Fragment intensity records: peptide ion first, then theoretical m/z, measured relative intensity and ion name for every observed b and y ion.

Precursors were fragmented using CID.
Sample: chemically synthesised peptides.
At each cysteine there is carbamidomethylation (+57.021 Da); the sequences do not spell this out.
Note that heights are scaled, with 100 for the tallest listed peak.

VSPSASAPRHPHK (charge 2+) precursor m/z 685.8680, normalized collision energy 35
284.160	1	b3+
284.172	1	y2+
381.224	25	y3+
386.222	1	y6++
421.741	1	y7++
442.230	4	b5+
465.257	7	y8++
495.759	2	b10++
500.775	3	y9++
518.283	6	y4+
529.262	18	b6+
592.818	100	y11++
600.299	6	b7+
612.815	69	b12++
636.334	17	y12++
674.385	4	y5+
697.352	1	b8+
771.437	38	y6+
842.474	14	y7+
853.453	9	b9+
929.506	14	y8+
990.512	60	b10+
1000.544	5	y9+
1087.564	6	b11+
1087.576	6	y10+
1184.628	8	y11+
1224.623	9	b12+
1271.660	2	y12+

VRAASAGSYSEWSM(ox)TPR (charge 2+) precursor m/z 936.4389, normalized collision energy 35
272.172	6	y2+
327.214	2	b3+
373.219	6	y3+
398.251	5	b4+
432.222	1	b9++
485.283	4	b5+
505.224	1	y8++
520.255	2	y4+
540.259	3	b11++
556.320	6	b6+
607.287	10	y5+
613.342	5	b7+
630.272	6	y10++
633.299	1	b12++
676.815	5	b13++
694.301	2	y12++
700.374	6	b8+
750.333	5	b14++
773.336	5	y14++
793.366	54	y6+
808.854	8	y15++
849.383	5	b16++
863.437	16	b9+
886.905	25	y16++
922.409	13	y7+
950.469	6	b10+
1009.441	12	y8+
1079.512	100	b11+
1172.504	6	y9+
1259.536	8	y10+
1265.591	20	b12+
1316.558	19	y11+
1352.623	12	b13+
1387.595	9	y12+
1474.627	10	y13+
1499.658	7	b14+
1545.664	6	y14+
1600.706	15	b15+
1616.701	18	y15+
1697.759	7	b16+

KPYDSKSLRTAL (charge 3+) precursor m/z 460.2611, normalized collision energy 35
132.102	1	y1+
203.139	1	y2+
226.155	2	b2+
296.142	1	b5++
304.187	1	y3+
330.706	2	y6++
360.190	2	b6++
389.218	1	b3+
394.753	5	y7++
403.706	2	b7++
438.269	100	y8++
460.248	1	b8++
460.288	1	y4+
495.783	1	y9++
504.245	34	b4+
538.298	1	b9++
573.372	3	y5+
577.314	4	y10++
591.277	2	b5+
624.341	13	b11++
625.841	41	y11++
660.404	13	y6+
719.372	2	b6+
788.499	1	y7+
806.404	1	b7+
875.531	1	y8+
990.558	1	y9+
1153.621	1	y10+

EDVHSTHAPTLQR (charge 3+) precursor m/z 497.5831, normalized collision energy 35
152.092	1	y2++
175.119	1	y1+
208.634	1	y3++
241.106	1	b4++
245.077	2	b2+
259.158	1	y4++
284.622	1	b5++
303.178	2	y2+
307.685	67	y5++
343.203	12	y6++
344.145	3	b3+
403.675	12	b7++
411.733	4	y7++
416.262	46	y3+
439.194	28	b8++
462.257	3	y8++
481.204	3	b4+
487.720	1	b9++
505.773	11	y9++
517.309	11	y4+
538.244	1	b10++
568.236	1	b5+
574.302	9	y10++
594.786	1	b11++
614.362	100	y5+
623.836	6	y11++
658.815	1	b12++
669.284	1	b6+
681.350	2	y12++
685.399	13	y6+
806.343	3	b7+
822.458	1	y7+
877.380	7	b8+
923.506	1	y8+
974.433	1	b9+
1010.538	1	y9+
1188.564	1	b11+

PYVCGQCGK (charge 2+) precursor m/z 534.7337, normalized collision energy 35
204.134	3	y2+
261.123	54	b2+
275.126	4	y5++
355.141	2	y6++
360.192	18	b3+
364.165	10	y3+
486.207	11	y8++
492.223	11	y4+
520.222	23	b4+
549.245	26	y5+
577.244	3	b5+
705.302	5	b6+
709.276	72	y6+
808.344	100	y7+
865.333	3	b7+
922.355	7	b8+
971.407	17	y8+

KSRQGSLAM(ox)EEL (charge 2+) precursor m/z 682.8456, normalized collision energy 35
216.134	1	b2+
261.145	1	y2+
372.235	3	b3+
379.219	1	b7++
390.187	2	y3+
414.738	2	b8++
488.256	3	b9++
500.294	2	b4+
537.222	3	y4+
552.777	20	b10++
557.315	2	b5+
575.282	2	y10++
608.260	20	y5+
617.298	100	b11++
618.798	6	y11++
644.347	2	b6+
721.344	1	y6+
757.432	7	b7+
808.376	3	y7+
828.469	10	b8+
865.397	1	y8+
975.504	5	b9+
993.456	3	y9+
1104.547	2	b10+
1149.557	2	y10+
1233.589	1	b11+
1236.589	6	y11+

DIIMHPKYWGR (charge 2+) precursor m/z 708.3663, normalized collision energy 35
229.118	5	b2+
232.140	1	y2+
305.655	1	b5++
342.202	11	b3+
354.181	1	b6++
355.193	1	y5++
403.719	3	y6++
418.220	4	y3+
418.228	4	b7++
472.248	9	y7++
473.243	9	b4+
499.760	1	b8++
537.769	14	y8++
581.283	9	y4+
594.311	24	y9++
610.302	24	b5+
621.310	1	b10++
650.853	26	y10++
709.378	1	y5+
806.431	100	y6+
835.449	3	b7+
943.490	33	y7+
998.513	1	b8+
1074.530	13	y8+
1184.592	1	b9+
1187.614	2	y9+
1241.614	2	b10+

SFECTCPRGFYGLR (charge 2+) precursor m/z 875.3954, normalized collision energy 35
288.203	2	y2+
345.224	7	y3+
364.150	5	b3+
434.743	1	y7++
483.269	14	y8++
508.288	11	y4+
524.181	4	b4+
548.221	4	b9++
563.285	15	y9++
613.809	14	y10++
621.755	5	b10++
625.229	4	b5+
655.356	11	y5+
693.824	100	y11++
703.287	6	b11++
712.378	47	y6+
731.798	11	b12++
758.345	16	y12++
785.259	9	b6+
788.340	7	b13++
965.532	5	y8+
1038.413	22	b8+
1095.435	3	b9+
1125.562	2	y9+
1226.610	1	y10+
1242.503	9	b10+
1386.641	1	y11+
1405.566	5	b11+
1462.588	5	b12+
1515.683	1	y12+
1575.672	27	b13+

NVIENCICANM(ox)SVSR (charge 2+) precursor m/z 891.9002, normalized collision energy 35
262.151	5	y2+
327.203	13	b3+
361.219	6	y3+
390.687	1	y7++
448.251	16	y4+
456.245	7	b4+
527.244	4	y9++
570.288	7	b5+
595.287	18	y5+
664.281	7	y11++
709.330	30	y6+
728.802	9	y12++
730.319	19	b6+
780.367	30	y7+
785.345	100	y13++
834.879	12	y14++
843.403	25	b7+
940.398	87	y8+
1003.434	12	b8+
1053.482	24	y9+
1074.471	19	b9+
1188.514	5	b10+
1213.512	24	y10+
1327.555	36	y11+
1335.549	13	b11+
1422.581	3	b12+
1456.598	32	y12+
1521.649	15	b13+
1569.682	5	y13+
1608.682	9	b14+

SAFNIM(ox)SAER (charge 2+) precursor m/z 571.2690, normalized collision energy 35
175.119	2	y1+
304.162	7	y2+
305.137	1	y5++
306.145	5	b3+
361.679	1	y6++
375.199	8	y3+
418.700	2	y7++
420.188	6	b4+
462.231	23	y4+
492.234	100	y8++
527.753	2	y9++
533.272	17	b5+
609.266	55	y5+
680.307	8	b6+
722.350	21	y6+
767.339	2	b7+
836.393	28	y7+
838.376	3	b8+
967.419	4	b9+
983.461	9	y8+
1054.499	1	y9+

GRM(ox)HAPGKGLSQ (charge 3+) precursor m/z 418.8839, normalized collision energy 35
147.076	3	y1+
181.086	1	b3++
214.130	1	b2+
234.108	2	y2+
249.616	17	b4++
285.134	100	b5++
295.169	1	y6++
333.661	2	b6++
343.695	75	y7++
347.193	1	y3+
361.165	1	b3+
362.171	1	b7++
379.214	10	y8++
404.214	3	y4+
426.219	1	b8++
447.743	1	y9++
498.224	21	b4+
511.272	4	b10++
521.261	1	y10++
532.309	1	y5+
554.788	21	b11++
569.261	26	b5+
589.330	3	y6+
599.311	1	y11++
666.314	1	b6+
686.383	66	y7+
757.420	1	y8+

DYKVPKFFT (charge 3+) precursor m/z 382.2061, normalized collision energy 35
120.066	22	y1+
204.100	1	b3++
253.634	9	b4++
267.134	5	y2+
279.098	24	b2+
302.160	4	b5++
320.179	63	y5++
366.208	5	b6++
369.713	1	y6++
407.193	22	b3+
414.202	2	y3+
433.760	55	y7++
439.742	5	b7++
506.261	58	b4+
513.276	100	b8++
515.292	7	y8++
542.297	8	y4+
603.314	3	b5+
639.350	58	y5+
731.409	1	b6+
738.419	1	y6+
878.477	1	b7+